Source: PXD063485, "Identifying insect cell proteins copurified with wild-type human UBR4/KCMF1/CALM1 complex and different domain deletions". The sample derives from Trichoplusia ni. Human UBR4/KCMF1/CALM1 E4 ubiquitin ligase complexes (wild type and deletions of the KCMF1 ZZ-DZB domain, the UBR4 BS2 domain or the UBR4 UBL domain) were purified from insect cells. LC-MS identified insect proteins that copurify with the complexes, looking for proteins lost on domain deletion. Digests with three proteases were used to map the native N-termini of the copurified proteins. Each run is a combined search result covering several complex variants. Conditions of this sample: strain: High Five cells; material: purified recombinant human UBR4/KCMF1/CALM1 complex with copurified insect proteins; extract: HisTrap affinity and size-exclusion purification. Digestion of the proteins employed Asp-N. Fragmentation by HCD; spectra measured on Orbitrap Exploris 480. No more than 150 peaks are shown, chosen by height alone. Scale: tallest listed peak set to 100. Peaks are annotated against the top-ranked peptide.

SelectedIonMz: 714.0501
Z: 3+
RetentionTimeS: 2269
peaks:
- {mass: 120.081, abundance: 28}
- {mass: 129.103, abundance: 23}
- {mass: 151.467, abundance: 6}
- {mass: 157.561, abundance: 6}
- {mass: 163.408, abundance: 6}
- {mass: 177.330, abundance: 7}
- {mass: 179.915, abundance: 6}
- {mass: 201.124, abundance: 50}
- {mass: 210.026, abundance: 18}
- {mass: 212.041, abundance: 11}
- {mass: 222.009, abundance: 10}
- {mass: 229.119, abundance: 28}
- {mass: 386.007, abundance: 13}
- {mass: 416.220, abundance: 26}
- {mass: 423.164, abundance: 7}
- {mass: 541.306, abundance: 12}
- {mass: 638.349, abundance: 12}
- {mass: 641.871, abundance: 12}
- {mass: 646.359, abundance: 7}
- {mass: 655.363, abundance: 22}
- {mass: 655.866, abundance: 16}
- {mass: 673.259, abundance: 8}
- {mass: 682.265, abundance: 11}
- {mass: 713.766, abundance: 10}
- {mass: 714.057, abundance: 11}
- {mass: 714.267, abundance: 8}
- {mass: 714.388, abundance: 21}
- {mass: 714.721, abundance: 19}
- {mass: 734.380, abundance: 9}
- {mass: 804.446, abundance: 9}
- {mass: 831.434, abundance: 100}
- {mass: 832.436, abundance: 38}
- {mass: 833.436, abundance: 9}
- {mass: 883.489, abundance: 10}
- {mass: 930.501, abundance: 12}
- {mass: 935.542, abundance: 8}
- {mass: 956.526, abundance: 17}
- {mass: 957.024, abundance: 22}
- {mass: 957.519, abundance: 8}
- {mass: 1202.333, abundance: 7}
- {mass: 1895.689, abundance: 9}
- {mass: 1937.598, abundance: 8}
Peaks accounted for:
y(6): 734.380
y(7) +P: 831.434
y(7)^2+: 416.220
y(8) +V: 930.501
y(16)^2+: 956.526
b(2) +DI: 229.119
b(11)^2+: 655.363
b(11)-H2O^2+: 646.359
a(2): 201.124
prec^3+: 714.057
F immonium: 120.081
b(11)^2+ isotope: 655.866
prec^3+ isotope: 714.388
prec^3+ 2nd isotope: 714.721
y(7) isotope: 832.436
y(7) 2nd isotope: 833.436
y(16)^2+ isotope: 957.024
y(16)^2+ 2nd isotope: 957.519
First choice: DIFASKKEKYVPSEQRKS (confidence 60%)
Observed mass: 2139.128 Da